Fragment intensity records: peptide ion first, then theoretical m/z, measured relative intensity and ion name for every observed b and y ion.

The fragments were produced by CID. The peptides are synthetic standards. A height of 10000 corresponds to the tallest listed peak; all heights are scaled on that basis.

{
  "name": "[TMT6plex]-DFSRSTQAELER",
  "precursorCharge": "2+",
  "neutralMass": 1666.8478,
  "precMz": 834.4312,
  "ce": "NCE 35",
  "MZ": [345.20, 417.25, 546.29, 579.30, 617.33, 626.31, 662.34, 682.85, 735.40, 747.38, 822.43, 846.43, 933.46, 1051.54, 1122.57, 1251.62, 1323.67, 1364.70, 1493.74],
  "i": [400, 800, 200, 100, 200, 400, 10000, 200, 400, 1300, 100, 200, 600, 100, 200, 1000, 300, 100, 1500],
  "label": ["b1", "y3", "y4", "b3", "y5", "b9++", "y11++", "b10++", "b4", "b11++", "b5", "y7", "y8", "b7", "b8", "b9", "y11", "b10", "b11"]
}

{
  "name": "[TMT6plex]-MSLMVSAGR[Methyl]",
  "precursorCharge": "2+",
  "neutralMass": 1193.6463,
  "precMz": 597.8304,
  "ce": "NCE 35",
  "MZ": [189.13, 246.16, 317.19, 361.21, 374.21, 404.23, 448.24, 503.29, 561.33, 634.33, 692.37, 747.42, 791.44, 834.45, 878.47, 949.50, 1006.53],
  "i": [1100, 200, 400, 4099, 300, 2300, 2600, 3000, 5200, 4600, 6299, 3301, 5000, 10000, 2700, 1700, 6001],
  "label": ["y1", "y2", "y3", "b1", "y7++", "y4", "b2", "y5", "b3", "y6", "b4", "y7", "b5", "y8", "b6", "b7", "b8"]
}

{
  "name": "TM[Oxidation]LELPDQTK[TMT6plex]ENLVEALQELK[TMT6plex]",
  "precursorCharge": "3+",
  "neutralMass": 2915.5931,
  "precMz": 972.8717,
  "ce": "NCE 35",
  "MZ": [362.17, 376.28, 430.28, 489.36, 491.22, 530.32, 579.85, 604.30, 618.40, 636.39, 693.41, 701.35, 701.88, 746.46, 757.93, 766.40, 816.38, 823.42, 859.55, 879.96, 929.50, 930.58, 936.56, 944.44, 987.09, 994.02, 1029.53, 1045.49, 1051.12, 1059.62, 1086.08, 1108.63, 1150.11, 1157.16, 1158.69, 1213.70, 1214.63, 1271.17, 1271.78, 1278.22, 1334.76, 1385.82, 1402.74, 1514.86, 1531.79],
  "i": [200, 1899, 100, 1200, 500, 100, 200, 700, 1500, 100, 300, 300, 200, 2500, 300, 500, 200, 400, 1700, 1200, 2300, 2300, 1100, 900, 500, 700, 1200, 400, 800, 1801, 1400, 600, 1600, 10000, 5200, 2500, 2300, 700, 1899, 900, 1300, 300, 100, 200, 100],
  "label": ["b3", "y1", "y5++", "y2", "b4", "y7++", "y8++", "b5", "y3", "y9++", "y10++", "b6", "b10++", "y4", "y11++", "b11++", "b7", "b12++", "y5", "b13++", "b14++", "y6", "y12++", "b8", "y13++", "b15++", "b16++", "b9", "y14++", "y7", "b17++", "y15++", "b18++", "y16++", "y8", "y17++", "b19++", "b20++", "y9", "y18++", "y19++", "y10", "b10", "y11", "b11"]
}